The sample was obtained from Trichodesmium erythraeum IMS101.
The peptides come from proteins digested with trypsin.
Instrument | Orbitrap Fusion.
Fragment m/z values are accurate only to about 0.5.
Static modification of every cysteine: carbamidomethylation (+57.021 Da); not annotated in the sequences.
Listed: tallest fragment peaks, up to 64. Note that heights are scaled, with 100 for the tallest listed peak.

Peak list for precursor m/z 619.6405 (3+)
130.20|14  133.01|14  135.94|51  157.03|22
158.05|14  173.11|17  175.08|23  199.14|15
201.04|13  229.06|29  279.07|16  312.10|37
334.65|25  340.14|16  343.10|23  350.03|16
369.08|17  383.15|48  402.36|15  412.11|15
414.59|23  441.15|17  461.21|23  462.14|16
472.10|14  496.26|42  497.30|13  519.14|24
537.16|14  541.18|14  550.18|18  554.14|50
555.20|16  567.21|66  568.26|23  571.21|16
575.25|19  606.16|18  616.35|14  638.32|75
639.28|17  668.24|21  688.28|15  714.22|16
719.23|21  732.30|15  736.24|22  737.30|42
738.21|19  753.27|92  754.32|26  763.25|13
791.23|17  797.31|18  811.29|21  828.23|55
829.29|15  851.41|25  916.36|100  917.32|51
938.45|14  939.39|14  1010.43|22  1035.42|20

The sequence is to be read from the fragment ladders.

The precursor sits at m/z 619.6405 with charge 3+, so the neutral mass is 1855.900 Da.

y ions, from the C-terminus, starting at water plus a proton (19.018):
y1 175.08: +156.06 = R
y2 312.10: +137.02 = H
y3 383.15: +71.05 = A
y4 496.26: +113.11 = L/I
y5 567.21: +70.95 = A
y6 638.32: +71.11 = A
y7 753.27: +114.95 = D
y8 916.36: +163.09 = Y
Last y ion to whole peptide (MH+): 940.55 = an unread stretch

Stepping through the b ions from the N-terminus, beginning from a proton (1.007):
b2 199.14: +198.13 = possibly P + T, or V + V (order not shown)
b4 441.15: +242.01 = possibly E + L/I, or K/Q + N (order not shown)
b5 554.14: +112.99 = L/I
b6 668.24: +114.10 = N
b7 828.23: +159.99 = C(+57.02)

Joining the ladders at b 828.23 and y 916.36: 113.32 = L/I

Combined: [gap 198.13][gap 242.01]LNCLYDAALAHR. These steps give only the mass of each gap. L stands for leucine or isoleucine, which have the same mass.

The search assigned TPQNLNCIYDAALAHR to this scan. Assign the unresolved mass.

The gap of 198.13 is TP, calculated 198.100.
The gap of 242.01 is QN, calculated 242.102.
Its calculated mass is 1855.900 Da, and the precursor gives 1855.900.

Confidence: 0.99
Marked peaks:
135.94	Y immonium
175.08	y1
199.14	b2
312.10	y2
383.15	y3
441.15	b4
496.26	y4
497.30	y4 isotope
537.16	b5-NH3
554.14	b5
555.20	b5 isotope
567.21	y5
568.26	y5 isotope
638.32	y6
639.28	y6 isotope
668.24	b6
736.24	y7-NH3
753.27	y7
754.32	y7 isotope
811.29	b7-NH3
828.23	b7
829.29	b7 isotope
916.36	y8
917.32	y8 isotope